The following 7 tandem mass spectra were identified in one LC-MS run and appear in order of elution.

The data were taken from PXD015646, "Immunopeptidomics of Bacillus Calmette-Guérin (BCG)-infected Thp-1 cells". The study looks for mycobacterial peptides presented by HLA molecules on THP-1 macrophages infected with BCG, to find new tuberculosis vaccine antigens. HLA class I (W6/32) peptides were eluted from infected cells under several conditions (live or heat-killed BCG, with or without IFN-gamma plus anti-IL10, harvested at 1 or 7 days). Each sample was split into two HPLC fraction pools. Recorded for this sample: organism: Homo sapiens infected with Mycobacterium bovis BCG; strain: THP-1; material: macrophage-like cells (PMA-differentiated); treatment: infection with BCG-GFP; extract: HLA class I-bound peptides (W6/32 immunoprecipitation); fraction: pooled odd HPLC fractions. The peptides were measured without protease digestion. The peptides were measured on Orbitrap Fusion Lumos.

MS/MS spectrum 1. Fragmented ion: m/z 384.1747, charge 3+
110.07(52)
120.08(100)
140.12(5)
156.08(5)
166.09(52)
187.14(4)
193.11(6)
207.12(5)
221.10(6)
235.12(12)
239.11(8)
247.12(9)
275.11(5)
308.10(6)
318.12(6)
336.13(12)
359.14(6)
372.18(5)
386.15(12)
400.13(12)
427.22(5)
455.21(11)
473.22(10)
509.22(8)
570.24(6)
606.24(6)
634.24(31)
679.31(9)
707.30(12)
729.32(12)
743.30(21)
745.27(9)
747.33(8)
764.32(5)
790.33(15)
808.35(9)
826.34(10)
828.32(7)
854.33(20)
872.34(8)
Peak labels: y1+ +F = 166.09, b3+ +M[Oxidation]DH = 400.13, b5+ +PH = 634.24, b6++ +H = 386.15, b7+ +T = 872.34, b3-CH4SO+ = 336.13, b5-CH4SO+ = 570.24, b6-CH4SO+ = 707.30, b7-CH4SO+ = 808.35, b7-H2O+ = 854.33, a5+ = 606.24, internal HP-CO = 207.12, internal HT-H2O = 221.10, internal HP = 235.12, internal HT = 239.11, internal HPH = 372.18, internal PHHT = 473.22, imm(H) = 110.07, imm(F) = 120.08
Peptide: M[Oxidation]DHPHHTLF
Match probability: 99%
Calculated monoisotopic mass: 1149.5026 Da | Error: -0.3 ppm | Order not shown by the fragments: M1-H3, P4-H5

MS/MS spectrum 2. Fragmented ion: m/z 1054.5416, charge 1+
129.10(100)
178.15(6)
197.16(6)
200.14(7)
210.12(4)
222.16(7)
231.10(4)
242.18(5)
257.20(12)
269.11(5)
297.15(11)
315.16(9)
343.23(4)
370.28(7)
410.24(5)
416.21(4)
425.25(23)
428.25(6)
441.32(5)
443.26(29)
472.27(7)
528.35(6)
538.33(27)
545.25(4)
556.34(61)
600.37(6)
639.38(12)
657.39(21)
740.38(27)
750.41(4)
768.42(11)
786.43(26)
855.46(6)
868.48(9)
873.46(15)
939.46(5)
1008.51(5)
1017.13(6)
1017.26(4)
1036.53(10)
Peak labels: y2+ +SY = 269.11, y6+ = 740.38, y7+ +K = 868.48, b3+ +DAK = 315.16, b4+ +K = 443.26, b5+ +L = 556.34, b6+ +T = 657.39, b7+ +E = 786.43, b8+ +S = 873.46, b4-H2O+ = 425.25, b5-H2O+ = 538.33, b6-H2O+ = 639.38, b7-H2O+ = 768.42, b8-H2O+ = 855.46, a5+ = 528.35, precursor-H2O+ = 1036.53, internal AK = 200.14, internal TE = 231.10, internal KL = 242.18, internal KK = 257.20, internal KLT = 343.23, internal KKL = 370.28, internal AKKL = 441.32, internal KLTE = 472.27
Peptide: DAKKLTESY
Match probability: 99%
Calculated monoisotopic mass: 1053.5342 Da | Error: +0.1 ppm | Order not shown by the fragments: D1-A2

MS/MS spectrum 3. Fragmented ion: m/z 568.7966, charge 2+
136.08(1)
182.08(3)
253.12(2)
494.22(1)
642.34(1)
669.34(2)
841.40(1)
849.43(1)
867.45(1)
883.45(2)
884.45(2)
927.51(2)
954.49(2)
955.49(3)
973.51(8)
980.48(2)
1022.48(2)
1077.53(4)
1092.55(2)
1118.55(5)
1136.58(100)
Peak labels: y1+ +Y = 182.08, y2+ +A = 253.12, y7+ = 883.45, y8+ +P = 980.48, b5-NH3+ = 669.34, b7-NH3+ = 867.45, precursor+ = 1136.58, imm(Y) = 136.08, y7+ isotope = 884.45
Peptide: RPREFPTAY
Match probability: 90%
Calculated monoisotopic mass: 1135.5774 Da | Error: +1.1 ppm | Order not shown by the fragments: R3-T7
Probable second peptide in the scan: LPKDTSPGSAY (2+), giving y5+ = 494.22, b6+ = 642.34, b10+ = 954.49, y10+ = 1022.48

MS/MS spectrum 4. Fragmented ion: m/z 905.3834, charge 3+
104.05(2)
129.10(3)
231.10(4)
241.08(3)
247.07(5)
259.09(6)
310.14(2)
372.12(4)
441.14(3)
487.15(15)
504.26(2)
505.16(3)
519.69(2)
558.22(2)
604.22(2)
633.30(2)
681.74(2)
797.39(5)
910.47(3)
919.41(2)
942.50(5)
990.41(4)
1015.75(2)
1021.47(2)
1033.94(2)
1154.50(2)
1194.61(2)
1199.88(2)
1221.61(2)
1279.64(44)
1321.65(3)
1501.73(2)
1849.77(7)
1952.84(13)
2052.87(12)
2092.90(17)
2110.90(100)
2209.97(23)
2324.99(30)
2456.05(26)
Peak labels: y4+ = 504.26, y5+ +E = 633.30, y9+ = 1021.47, y12+ +TAK = 1321.65, y16++ = 919.41, y17+ +D = 1952.84, y19+ +GT = 2110.90, y20+ +V = 2209.97, y21+ +D = 2324.99, y22+ +M = 2456.05, b2+ +EE = 259.09, b4+ +MD = 505.16, b5+ +V = 604.22, y19-H2O+ = 2092.90, b2-H2O+ = 241.08, b3-H2O+ = 372.12, b4-H2O+ = 487.15, a2+ = 231.10, internal MD = 247.07, imm(M) = 104.05
Peptide: EEMDVGTDEEEETAKESTAEKDEL
Match probability: 90%
Calculated monoisotopic mass: 2713.1284 Da | Error: -0.0 ppm | Order not shown by the fragments: G6-T7, T13-K15, E16-A19, K21-L24

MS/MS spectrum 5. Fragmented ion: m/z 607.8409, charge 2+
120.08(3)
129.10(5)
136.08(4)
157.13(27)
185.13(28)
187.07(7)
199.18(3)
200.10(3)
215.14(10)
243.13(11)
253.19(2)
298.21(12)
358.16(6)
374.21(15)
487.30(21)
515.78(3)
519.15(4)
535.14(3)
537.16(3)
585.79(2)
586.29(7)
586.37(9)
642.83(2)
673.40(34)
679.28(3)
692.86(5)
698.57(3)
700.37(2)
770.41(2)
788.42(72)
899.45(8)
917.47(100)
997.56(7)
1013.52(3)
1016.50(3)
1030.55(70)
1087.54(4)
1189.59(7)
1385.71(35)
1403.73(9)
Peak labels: y3+ +RQA = 374.21, y4+ +I = 487.30, y5+ +V = 586.37, y6+ +S = 673.40, y7+ +D = 788.42, y8+ +E = 917.47, y9+ +L = 1030.55, y9++ = 515.78, b2+ +AL = 185.13, b3+ +L = 298.21, b9+ = 997.56, y2-H2O+ = 200.10, y7-H2O+ = 770.41, y8-H2O+ = 899.45, y9-NH3+ = 1013.52, a2+ = 157.13, internal LE-CO = 215.14, internal LE = 243.13, internal LED = 358.16
Peptide: ALLEDSVIRQA
Match probability: 99%
Calculated monoisotopic mass: 1213.6667 Da | Error: +0.5 ppm | Order not shown by the fragments: A1-L2, Q10-A11

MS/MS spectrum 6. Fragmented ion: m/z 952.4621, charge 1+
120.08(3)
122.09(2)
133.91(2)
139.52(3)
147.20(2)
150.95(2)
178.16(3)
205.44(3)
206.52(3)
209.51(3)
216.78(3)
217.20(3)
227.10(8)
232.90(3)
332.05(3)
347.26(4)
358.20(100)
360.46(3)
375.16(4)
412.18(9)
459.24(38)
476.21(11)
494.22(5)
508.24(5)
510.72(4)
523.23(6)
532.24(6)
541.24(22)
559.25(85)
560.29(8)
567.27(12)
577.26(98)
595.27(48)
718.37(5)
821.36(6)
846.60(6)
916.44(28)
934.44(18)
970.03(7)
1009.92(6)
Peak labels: y3+ +PEL = 358.20, y4+ +T = 459.24, y5+ +T = 560.29, b5+ = 494.22, b6+ +T = 595.27, b8+ +PE = 821.36, b4-H2O+ = 375.16, b5-H2O+ = 476.21, b6-H2O+ = 577.26, a6+ = 567.27, precursor-H2O+ = 934.44, internal PE = 227.10, imm(F) = 120.08
Peptide: FSSATTPEL
Match probability: 99%
Calculated monoisotopic mass: 951.4549 Da | Error: -0.1 ppm | Order not shown by the fragments: F1-A4, P7-E8

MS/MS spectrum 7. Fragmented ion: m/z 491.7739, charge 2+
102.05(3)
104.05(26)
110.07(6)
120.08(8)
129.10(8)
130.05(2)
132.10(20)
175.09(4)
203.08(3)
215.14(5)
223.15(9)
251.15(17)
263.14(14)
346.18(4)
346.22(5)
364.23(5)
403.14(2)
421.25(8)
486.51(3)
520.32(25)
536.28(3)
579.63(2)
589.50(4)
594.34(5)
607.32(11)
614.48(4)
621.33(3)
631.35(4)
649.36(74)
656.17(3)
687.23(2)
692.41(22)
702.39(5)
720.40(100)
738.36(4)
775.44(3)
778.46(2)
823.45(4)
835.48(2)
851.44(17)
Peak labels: y1+ +L = 132.10, y2+ +M = 263.14, b2+ +HL = 251.15, b3+ +L = 364.23, b4+ +G = 421.25, b5+ +V = 520.32, b6+ +E = 649.36, b7+ +A = 720.40, b8+ +M = 851.44, b3-H2O+ = 346.22, b6-H2O+ = 631.35, b7-H2O+ = 702.39, a2+ = 223.15, a7+ = 692.41, a8+ = 823.45, internal AM-CO = 175.09, internal AM = 203.08, imm(E) = 102.05, imm(M) = 104.05, imm(H) = 110.07
Peptide: HLLGVEAML
Match probability: 99%
Calculated monoisotopic mass: 981.5317 Da | Error: +1.5 ppm | Order not shown by the fragments: H1-L2